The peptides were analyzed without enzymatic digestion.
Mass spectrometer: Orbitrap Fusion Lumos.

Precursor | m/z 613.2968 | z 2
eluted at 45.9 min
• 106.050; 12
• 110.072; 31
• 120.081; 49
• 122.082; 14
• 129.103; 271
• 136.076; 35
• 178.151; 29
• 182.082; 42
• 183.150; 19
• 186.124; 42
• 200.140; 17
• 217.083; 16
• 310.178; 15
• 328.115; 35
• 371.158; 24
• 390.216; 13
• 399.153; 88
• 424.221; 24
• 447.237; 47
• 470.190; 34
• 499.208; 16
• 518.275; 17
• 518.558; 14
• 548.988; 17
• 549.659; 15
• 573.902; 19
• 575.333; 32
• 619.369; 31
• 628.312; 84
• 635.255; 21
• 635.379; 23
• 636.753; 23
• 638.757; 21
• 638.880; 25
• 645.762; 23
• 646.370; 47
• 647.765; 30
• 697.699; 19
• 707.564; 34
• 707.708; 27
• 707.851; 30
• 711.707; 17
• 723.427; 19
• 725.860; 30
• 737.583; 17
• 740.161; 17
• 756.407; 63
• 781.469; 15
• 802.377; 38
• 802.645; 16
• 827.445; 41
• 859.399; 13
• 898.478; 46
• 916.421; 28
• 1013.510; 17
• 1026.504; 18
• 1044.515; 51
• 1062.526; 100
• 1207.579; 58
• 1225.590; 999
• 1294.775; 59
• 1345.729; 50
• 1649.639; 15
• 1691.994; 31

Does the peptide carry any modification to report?
Yes. Reportable: cyclisation to pyroglutamate on the N-terminus.

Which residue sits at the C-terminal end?
Tyrosine (Y)

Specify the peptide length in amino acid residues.
The peptide is 12 residues long.

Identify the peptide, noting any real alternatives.
(-17.03)-QTDAAKGFGGKY, probability 0.99

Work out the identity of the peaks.
- 182.082: y1
- 310.178: y2
- 424.221: y4
- 628.312: y6
- 756.407: y7
- 827.445: y8
- 898.478: y9
- 1013.510: y10
- 328.115: b3
- 399.153: b4
- 470.190: b5
- 802.377: b8
- 859.399: b9
- 916.421: b10
- 1044.515: b11
- 1026.504: b11-H2O
- 371.158: a4
- 1225.590: p
- 390.216: KGFG internal
- 120.081: imm. F
- 136.076: imm. Y

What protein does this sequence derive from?
Hematopoietic lineage cell-specific protein (HCLS1, P14317), residues 113 to 124.

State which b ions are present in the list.
b3, b4, b5, b8, b9, b10 and b11.